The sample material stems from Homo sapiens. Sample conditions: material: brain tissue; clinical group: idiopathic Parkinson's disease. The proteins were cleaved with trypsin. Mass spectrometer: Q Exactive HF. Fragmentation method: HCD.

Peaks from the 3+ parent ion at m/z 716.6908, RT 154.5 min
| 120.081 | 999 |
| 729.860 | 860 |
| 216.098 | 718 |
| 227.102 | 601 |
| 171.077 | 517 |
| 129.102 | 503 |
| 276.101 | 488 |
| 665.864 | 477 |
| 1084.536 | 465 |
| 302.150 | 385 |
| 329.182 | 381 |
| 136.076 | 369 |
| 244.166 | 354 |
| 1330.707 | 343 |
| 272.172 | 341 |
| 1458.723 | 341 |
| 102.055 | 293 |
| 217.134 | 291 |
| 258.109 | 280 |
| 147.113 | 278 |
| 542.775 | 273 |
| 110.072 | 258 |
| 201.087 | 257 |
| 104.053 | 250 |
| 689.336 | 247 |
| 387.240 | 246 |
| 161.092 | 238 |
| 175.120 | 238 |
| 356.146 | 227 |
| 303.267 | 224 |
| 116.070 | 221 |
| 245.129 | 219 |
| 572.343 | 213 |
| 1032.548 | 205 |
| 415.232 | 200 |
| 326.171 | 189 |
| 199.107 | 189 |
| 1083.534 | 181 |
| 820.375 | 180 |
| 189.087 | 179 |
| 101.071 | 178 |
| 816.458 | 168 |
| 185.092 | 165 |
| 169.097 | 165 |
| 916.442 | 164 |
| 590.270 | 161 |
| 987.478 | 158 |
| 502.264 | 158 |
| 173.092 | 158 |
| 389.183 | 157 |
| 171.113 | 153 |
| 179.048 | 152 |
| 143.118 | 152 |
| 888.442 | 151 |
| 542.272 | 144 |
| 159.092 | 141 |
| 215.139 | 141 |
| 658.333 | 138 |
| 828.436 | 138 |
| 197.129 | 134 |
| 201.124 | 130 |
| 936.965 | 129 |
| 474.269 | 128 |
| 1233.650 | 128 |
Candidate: STSPFGIPEEASEMLEAKPK
Est. probability: 99%
Calculated mass: 2147.0456 Da; Mass error: +2.3 ppm; Matched intensity: 43%; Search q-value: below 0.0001; From protein: G-protein coupled receptor-associated sorting protein 2 (GPRASP2, Q96D09); Residues: 510-529; Organism: Homo sapiens; Observed mass: 2147.051 Da; Residues whose order the peaks leave open: S1-T2, F5-I7, P8-E9, E10-A11, S12-E13, M14-L15, E16-K18
Peak annotations:
| 120.081 | 999 | imm F
| 729.860 | 860 | y13++
| 216.098 | 718 | ?
| 227.102 | 601 | ?
| 171.077 | 517 | b2-H2O+
| 129.102 | 503 | y1-H2O+
| 276.101 | 488 | ?
| 665.864 | 477 | ?
| 1084.536 | 465 | ?
| 302.150 | 385 | int(PFG)
| 329.182 | 381 | int(EAK)
| 136.076 | 369 | ?
| 244.166 | 354 | y2+
| 1330.707 | 343 | ?
| 272.172 | 341 | ?
| 1458.723 | 341 | y13+
| 102.055 | 293 | imm E
| 217.134 | 291 | ?
| 258.109 | 280 | b3-H2O+
| 147.113 | 278 | y1+
| 542.775 | 273 | ?
| 110.072 | 258 | ?
| 201.087 | 257 | ?
| 104.053 | 250 | imm M
| 689.336 | 247 | ?
| 387.240 | 246 | ?
| 161.092 | 238 | a2+
| 175.120 | 238 | ?
| 356.146 | 227 | int(PEE)
| 303.267 | 224 | ?
| 116.070 | 221 | ?
| 245.129 | 219 | ?
| 572.343 | 213 | y5+
| 1032.548 | 205 | y9+
| 415.232 | 200 | int(PFGI)
| 326.171 | 189 | ?
| 199.107 | 189 | ?
| 1083.534 | 181 | ?
| 820.375 | 180 | ?
| 189.087 | 179 | b2+
| 101.071 | 178 | ?
| 816.458 | 168 | y7+
| 185.092 | 165 | ?
| 169.097 | 165 | ?
| 916.442 | 164 | b9+
| 590.270 | 161 | ?
| 987.478 | 158 | ?
| 502.264 | 158 | ?
| 173.092 | 158 | ?
| 389.183 | 157 | int(SPFG)
| 171.113 | 153 | ?
| 179.048 | 152 | ?
| 143.118 | 152 | ?
| 888.442 | 151 | y16++
| 542.272 | 144 | ?
| 159.092 | 141 | ?
| 215.139 | 141 | ?
| 658.333 | 138 | ?
| 828.436 | 138 | ?
| 197.129 | 134 | ?
| 201.124 | 130 | ?
| 936.965 | 129 | y17++
| 474.269 | 128 | ?
| 1233.650 | 128 | ?